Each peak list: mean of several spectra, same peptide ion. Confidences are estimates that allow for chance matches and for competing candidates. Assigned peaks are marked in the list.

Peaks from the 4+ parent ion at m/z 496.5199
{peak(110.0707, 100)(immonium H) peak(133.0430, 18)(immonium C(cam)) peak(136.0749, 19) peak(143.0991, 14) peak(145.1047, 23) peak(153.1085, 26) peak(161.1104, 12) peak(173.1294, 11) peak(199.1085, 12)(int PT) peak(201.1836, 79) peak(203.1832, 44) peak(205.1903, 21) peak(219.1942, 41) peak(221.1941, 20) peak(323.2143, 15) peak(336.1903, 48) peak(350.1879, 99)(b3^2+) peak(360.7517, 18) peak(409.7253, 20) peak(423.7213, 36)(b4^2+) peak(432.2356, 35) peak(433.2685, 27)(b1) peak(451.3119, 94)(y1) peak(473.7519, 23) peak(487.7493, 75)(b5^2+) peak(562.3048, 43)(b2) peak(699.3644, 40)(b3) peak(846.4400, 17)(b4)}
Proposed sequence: [+304.2054]-QEHFQPTC[+57.0215]SIK[+304.2054]
Confidence: 99%
Bonds covered: 6 of 10 | Protein: Bifunctional L-3-cyanoalanine synthase/cysteine synthase C1, mitochondrial (CYSC1, Q9S757)

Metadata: Species: Arabidopsis thaliana. Spectra were acquired by HCD fragmentation.